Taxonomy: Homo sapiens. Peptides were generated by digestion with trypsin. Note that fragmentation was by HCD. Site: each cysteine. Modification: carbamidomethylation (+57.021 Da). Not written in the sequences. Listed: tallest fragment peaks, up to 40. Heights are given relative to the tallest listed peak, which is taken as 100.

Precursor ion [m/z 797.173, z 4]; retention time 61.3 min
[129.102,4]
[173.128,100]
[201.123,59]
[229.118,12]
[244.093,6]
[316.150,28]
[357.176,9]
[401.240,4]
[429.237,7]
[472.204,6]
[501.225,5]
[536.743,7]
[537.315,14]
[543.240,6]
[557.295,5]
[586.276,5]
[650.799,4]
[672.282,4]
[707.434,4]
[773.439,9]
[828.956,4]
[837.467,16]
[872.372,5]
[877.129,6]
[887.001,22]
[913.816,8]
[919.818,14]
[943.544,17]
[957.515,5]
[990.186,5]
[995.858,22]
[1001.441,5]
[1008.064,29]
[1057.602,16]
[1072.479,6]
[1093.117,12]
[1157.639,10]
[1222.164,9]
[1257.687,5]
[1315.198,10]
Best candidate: TVDLQDAEEAVELVQYAYFKKVLEKEK
Confidence: confident, 99%
PTMs: none | Formula: C145H229N33O47 | Theoretical neutral mass: 3184.6544 Da | Share of listed intensity explained: 87% | Organism: Homo sapiens | Neutral mass: 3184.663 Da | Order not shown by the fragments: T1-V2, Y16-K27
Explained peaks:
129.102,y1-H2O
173.128,a2
201.123,b2
229.118,int(DL)
244.093,int(QD)
316.150,b3
357.176,int(DLQ)
401.240,a4
429.237,b4
472.204,int(DLQD)
557.295,b5
773.439,y12^2
828.956,y13-NH3^2
837.467,y13^2
877.129,y22^3
887.001,y14^2
919.818,y23^3
943.544,y15^2
957.515,y24^3
995.858,y25^3
1001.441,b9
1008.064,y16^2
1057.602,y17^2
1072.479,b10
1093.117,y18^2
1157.639,y19^2
1222.164,y20^2
1257.687,y21^2
1315.198,y22^2